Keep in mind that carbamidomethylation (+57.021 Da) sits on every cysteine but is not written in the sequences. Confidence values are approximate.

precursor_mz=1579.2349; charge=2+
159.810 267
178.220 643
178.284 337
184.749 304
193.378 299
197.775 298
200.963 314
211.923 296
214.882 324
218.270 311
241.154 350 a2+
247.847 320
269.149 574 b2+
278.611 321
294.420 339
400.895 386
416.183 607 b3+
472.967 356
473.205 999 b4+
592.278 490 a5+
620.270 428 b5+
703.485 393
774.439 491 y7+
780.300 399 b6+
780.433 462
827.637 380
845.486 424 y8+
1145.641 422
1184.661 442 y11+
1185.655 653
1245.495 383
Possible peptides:
* (+26.02)-LEM(+15.99)GFCLYGNDINDTTSPLEAGLGWITK (prob. 0.40)
Neutral mass: 3156.455 Da

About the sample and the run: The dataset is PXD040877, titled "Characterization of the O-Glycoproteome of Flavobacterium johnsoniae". The biological source of the sample is Flavobacterium johnsoniae UW101. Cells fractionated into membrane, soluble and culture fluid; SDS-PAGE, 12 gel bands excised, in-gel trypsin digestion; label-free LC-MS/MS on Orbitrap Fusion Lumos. Recorded for this sample: strain: UW101; material: soluble fraction; extract: SDS-PAGE gel bands, trypsin digest. The protease here was trypsin. Instrument used: Orbitrap Fusion Lumos.